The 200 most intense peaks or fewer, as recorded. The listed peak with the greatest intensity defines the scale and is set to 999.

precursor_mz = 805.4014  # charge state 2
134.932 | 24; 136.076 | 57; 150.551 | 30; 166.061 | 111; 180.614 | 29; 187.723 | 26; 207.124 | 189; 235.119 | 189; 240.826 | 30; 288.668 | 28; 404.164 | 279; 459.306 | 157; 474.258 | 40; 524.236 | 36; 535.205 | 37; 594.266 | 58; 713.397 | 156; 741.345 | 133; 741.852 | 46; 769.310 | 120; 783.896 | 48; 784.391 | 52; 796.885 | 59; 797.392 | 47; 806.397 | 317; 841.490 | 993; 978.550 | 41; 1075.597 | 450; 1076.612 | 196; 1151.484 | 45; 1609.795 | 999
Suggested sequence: C[+39.9949]FLMPHPGLDVGRK - 0.40; alternatively another sequence or form - 0.60
Fragment matches:
207.124,internal-PH-CO
235.119,internal-PH
404.164,b3
459.306,y4
535.205,b4
769.310,b6
796.885,parent-NH3++
797.392,parent-NH3++ isotope
841.490,y8
978.550,y9
1075.597,y10
1609.795,parent

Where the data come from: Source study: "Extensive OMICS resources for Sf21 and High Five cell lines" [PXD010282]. Species listed for the study: Spodoptera frugiperda and Trichoplusia ni. Recorded for this sample: strain: High Five; material: cells; extract: tryptic peptides, high pH reversed-phase prefractionated; method: MaxQuant Andromeda peak list, HCD FTMS. Enzyme used for proteolysis: trypsin. These are deconvoluted peaks, so an ion of higher charge, the precursor included, can appear at its 1+ m/z.